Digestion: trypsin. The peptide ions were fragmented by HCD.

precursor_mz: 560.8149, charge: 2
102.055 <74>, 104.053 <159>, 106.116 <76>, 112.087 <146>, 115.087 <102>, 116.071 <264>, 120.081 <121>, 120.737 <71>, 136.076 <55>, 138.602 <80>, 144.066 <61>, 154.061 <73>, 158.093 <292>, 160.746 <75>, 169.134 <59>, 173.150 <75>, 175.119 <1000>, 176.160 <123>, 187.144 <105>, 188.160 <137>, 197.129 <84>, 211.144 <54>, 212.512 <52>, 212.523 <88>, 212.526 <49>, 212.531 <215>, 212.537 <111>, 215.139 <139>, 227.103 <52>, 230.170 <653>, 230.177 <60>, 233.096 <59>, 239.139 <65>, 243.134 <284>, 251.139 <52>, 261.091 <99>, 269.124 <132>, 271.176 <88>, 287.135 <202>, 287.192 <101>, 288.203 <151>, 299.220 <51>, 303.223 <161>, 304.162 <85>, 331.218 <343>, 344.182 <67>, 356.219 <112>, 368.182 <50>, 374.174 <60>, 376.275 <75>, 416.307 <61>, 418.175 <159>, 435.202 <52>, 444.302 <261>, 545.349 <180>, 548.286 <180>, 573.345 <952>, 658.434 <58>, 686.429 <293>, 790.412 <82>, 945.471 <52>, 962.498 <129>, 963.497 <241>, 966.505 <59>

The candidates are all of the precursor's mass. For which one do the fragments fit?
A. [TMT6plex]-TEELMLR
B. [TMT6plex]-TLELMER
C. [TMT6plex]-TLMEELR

[TMT6plex]-TLELMER, option B.

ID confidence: 0.99
Ions assigned:
- y(1), 175.119
- b(3), 573.345
- whole tag, 230.170
- b(1), 331.218
- b(4), 686.429
- y(1)-NH3, 158.093
- internal LE, 243.134
- b(2), 444.302
- y(2)-NH3, 287.135
- a(3), 545.349
- y(4), 548.286
- a(1), 303.223
- imm. M, 104.053
- y(3)-NH3, 418.175
- imm. R-NH3, 112.087
- internal LE-CO, 215.139
- internal LEL, 356.219
- internal ME, 261.091
- y(2), 304.162
- y(6), 790.412
- imm. E, 102.055
- a(2), 416.307
- internal ELM, 374.174
- internal ME-CO, 233.096
- a(4), 658.434
- y(3), 435.202